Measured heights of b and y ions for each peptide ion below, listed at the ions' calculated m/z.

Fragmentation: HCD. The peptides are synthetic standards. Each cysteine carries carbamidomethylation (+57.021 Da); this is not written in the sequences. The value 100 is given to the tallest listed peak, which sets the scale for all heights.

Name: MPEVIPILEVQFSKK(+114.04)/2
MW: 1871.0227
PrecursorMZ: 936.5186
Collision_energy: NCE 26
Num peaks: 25
229.1005 1 b2
261.1557 3 y1
358.1431 7 b3
389.2507 2 y2
457.2115 30 b4
476.2827 3 y3
570.2956 46 b5
623.3511 3 y4
651.8745 5 y10 2+
667.3484 2 b6
708.4165 3 y11 2+
751.4097 4 y5
780.4324 2 b7
822.4720 3 y13 2+
850.4781 5 y6
870.9984 8 y14 2+
979.5207 6 y7
1022.5591 2 b9
1092.6047 6 y8
1121.6274 3 b10
1205.6888 2 y9
1249.6860 2 b11
1302.7416 100 y10
1415.8257 10 y11
1514.8940 2 y12

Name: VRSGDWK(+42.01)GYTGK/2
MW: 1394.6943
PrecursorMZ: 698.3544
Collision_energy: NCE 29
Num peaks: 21
147.1128 35 y1
204.1343 82 y2
256.1768 12 b2
305.1819 84 y3
436.2247 10 b7 2+
464.7354 17 b8 2+
468.2453 19 y4
515.2573 100 b5
525.2667 52 y5
546.2671 3 b9 2+
596.7909 22 b10 2+
648.8202 6 y11 2+
695.3723 17 y6
701.3365 20 b6
871.4421 69 b7
881.4516 53 y7
928.4636 70 b8
1091.5269 74 b9
1140.5320 19 y10
1192.5746 52 b10
1249.5961 38 b11

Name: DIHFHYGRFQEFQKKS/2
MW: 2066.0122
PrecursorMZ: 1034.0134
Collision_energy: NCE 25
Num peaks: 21
234.1448 4 y2
362.2398 8 y3
366.1772 15 b3
490.2984 3 y4
513.2456 8 b4
637.3668 6 y5
650.3045 7 b5
766.4094 2 y6
789.3679 2 b12 2+
813.3679 4 b6
851.4285 5 y13 2+
853.3972 12 b13 2+
917.4446 59 b14 2+
919.9579 11 y14 2+
976.4999 24 y15 2+
981.4921 100 b15 2+
1026.4905 3 b8
1254.6589 2 y10
1301.6174 2 b10
1417.7223 2 y11
1430.6600 2 b11

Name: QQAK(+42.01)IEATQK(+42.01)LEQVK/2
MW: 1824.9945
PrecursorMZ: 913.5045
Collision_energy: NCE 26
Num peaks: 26
147.1128 8 y1
246.1812 8 y2
257.1244 20 b2
328.1616 46 b3
374.2398 11 y3
498.2671 17 b4
503.2824 21 y4
605.8250 5 b10 2+
611.3511 11 b5
616.3665 16 y5
740.3937 4 b6
749.9274 3 y12 2+
785.4460 1 y13 2+
786.4720 16 y6
811.4308 3 b7
849.4753 3 y14 2+
914.5306 15 y7
1015.5782 35 y8
1040.5371 1 b9
1086.6154 45 y9
1210.6426 3 b10
1215.6580 100 y10
1323.7267 1 b11
1328.7421 64 y11
1498.8475 19 y12
1569.8846 29 y13

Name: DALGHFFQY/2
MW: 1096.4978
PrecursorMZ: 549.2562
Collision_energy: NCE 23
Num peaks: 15
182.0812 79 y1
187.0713 27 b2
300.1554 9 b3
310.1397 13 y2
394.6899 4 b7 2+
456.2242 10 y7 2+
457.2082 2 y3
458.7192 36 b8 2+
494.2358 5 b5
641.3042 12 b6
741.3355 1 y5
788.3726 54 b7
798.3569 16 y6
911.4410 15 y7
916.4312 100 b8

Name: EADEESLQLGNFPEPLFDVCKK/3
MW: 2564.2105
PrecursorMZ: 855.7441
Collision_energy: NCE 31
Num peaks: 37
147.1128 7 y1
201.0870 11 b2
275.2078 8 y2
316.1139 12 b3
398.7047 2 y6 2+
435.2384 21 y3
445.1565 9 b4
455.2468 2 y7 2+
503.7731 45 y8 2+
534.3068 24 y4
568.2944 2 y9 2+
616.8208 32 y10 2+
649.3338 20 y5
661.2311 5 b6
690.3550 16 y11 2+
747.3765 2 y12 2+
774.3152 5 b7
775.8872 18 y13 2+
796.4022 28 y6
832.4293 15 y14 2+
896.4586 10 y15 2+
902.3738 6 b8
909.4863 8 y7
953.0005 6 y16 2+
996.5166 13 y17 2+
1006.5390 88 y8
1015.4578 4 b9
1061.0378 5 y18 2+
1125.5592 3 y19 2+
1135.5817 10 y9
1183.0726 2 y20 2+
1232.6344 100 y10
1333.5907 2 b12
1379.7028 12 y11
1493.7457 4 y12
1550.7672 14 y13
1663.8512 5 y14

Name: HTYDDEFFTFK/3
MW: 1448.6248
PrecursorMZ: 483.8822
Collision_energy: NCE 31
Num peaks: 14
147.1128 40 y1
239.1139 61 b2
294.1812 58 y2
345.1865 8 y5 2+
395.2289 59 y3
402.1772 18 b3
467.2213 3 y7 2+
517.2042 36 b4
542.2973 100 y4
632.2311 90 b5
689.3657 52 y5
761.2737 52 b6
818.4083 35 y6
908.3421 7 b7

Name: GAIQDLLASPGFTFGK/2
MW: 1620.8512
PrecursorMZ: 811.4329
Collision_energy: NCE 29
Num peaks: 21
147.1128 2 y1
204.1343 11 y2
242.1499 30 b3
351.2027 12 y3
370.2085 5 b4
452.2504 25 y4
485.2354 16 b5
598.3195 21 b6
599.3188 6 y5
656.3402 6 y6
690.8615 2 y13 2+
711.4036 10 b7
753.3930 96 y7
782.4407 7 b8
840.4250 86 y8
869.4727 4 b9
911.4622 100 y9
1024.5463 67 y10
1137.6302 20 y11
1252.6572 29 y12
1380.7158 8 y13

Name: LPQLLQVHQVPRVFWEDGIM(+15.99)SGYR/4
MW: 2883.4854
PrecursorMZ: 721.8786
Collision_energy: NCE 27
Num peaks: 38
175.1190 8 y1
211.1441 38 b2
315.1392 17 y5 2+
339.2027 33 b3
371.6812 8 y6 2+
395.2037 12 y3
400.1920 4 y7 2+
452.2867 21 b4
457.7055 4 y8 2+
465.2820 17 b8 2+
482.2358 46 y4
529.3113 12 b9 2+
578.8455 8 b10 2+
629.2712 79 y5
657.7036 4 b16 3+
696.0460 12 b17 3+
698.3389 21 y17 3+
715.0531 21 b18 3+
731.3617 8 y18 3+
742.3552 4 y6
774.0479 8 y19 3+
792.4978 8 b7
799.3767 25 y7
811.7426 38 y20 3+
849.4373 71 y21 3+
849.7774 100 b22 3+
864.9117 38 y14 2+
892.1235 71 y22 3+
904.1318 12 b23 3+
914.4460 17 y15 2+
924.4744 58 y23 3+
978.4753 38 y16 2+
1043.5653 4 b17 2+
1047.0048 21 y17 2+
1072.0760 29 b18 2+
1096.5389 8 y18 2+
1128.6180 4 b19 2+
1160.5682 4 y19 2+

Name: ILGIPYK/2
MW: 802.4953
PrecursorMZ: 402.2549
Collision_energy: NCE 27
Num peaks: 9
147.1128 6 y1
227.1754 16 b2
284.1969 5 b3
310.1761 6 y2
345.7129 1 y6 2+
407.2289 100 y3
520.3130 3 y4
577.3344 73 y5
690.4185 47 y6

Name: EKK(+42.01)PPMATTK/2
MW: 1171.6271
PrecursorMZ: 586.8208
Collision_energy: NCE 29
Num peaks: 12
147.1128 3 y1
248.1605 3 y2
258.1448 4 b2
349.2082 3 y3
373.1993 1 y7 2+
420.2453 2 y4
428.2504 38 b3
458.2520 9 y8 2+
522.2995 4 y9 2+
648.3385 10 y6
745.3913 100 y7
915.4968 18 y8

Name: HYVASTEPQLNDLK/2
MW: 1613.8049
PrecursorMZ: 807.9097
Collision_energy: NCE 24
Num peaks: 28
147.1128 6 y1
260.1969 18 y2
301.1295 100 b2
375.2238 3 y3
400.1979 37 b3
471.2350 22 b4
489.2667 6 y4
558.2671 9 b5
563.7800 2 b10 2+
602.3508 4 y5
659.3148 4 b6
678.3149 4 b12 2+
730.4094 2 y6
734.8570 2 b13 2+
739.3803 7 y13 2+
788.3574 27 b7
827.4622 37 y7
956.5048 10 y8
1013.4687 3 b9
1057.5524 11 y9
1126.5527 3 b10
1144.5845 28 y10
1215.6216 54 y11
1240.5957 3 b11
1314.6899 88 y12
1355.6227 15 b12
1468.7067 5 b13
1477.7533 14 y13

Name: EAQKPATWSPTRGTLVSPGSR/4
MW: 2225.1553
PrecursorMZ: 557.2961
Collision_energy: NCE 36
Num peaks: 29
175.1190 12 y1
201.0870 2 b2
208.6162 25 y4 2+
252.1323 9 y5 2+
262.1510 2 y2
319.1725 19 y3
329.1456 4 b3
416.2252 54 y4
503.2572 41 y5
515.2936 2 y10 2+
565.8174 4 y11 2+
602.3256 11 y6
614.3439 100 y12 2+
625.3304 3 b6
633.3463 1 y18 3+
657.8599 71 y13 2+
677.3491 1 b12 2+
715.4097 4 y7
726.3781 4 b7
750.8995 22 y14 2+
756.3837 2 b14 2+
801.4233 6 y15 2+
812.9257 4 b15 2+
816.4574 2 y8
836.9419 3 y16 2+
873.4789 7 y9
885.4683 17 y17 2+
912.4574 1 b8
1013.5450 1 y19 2+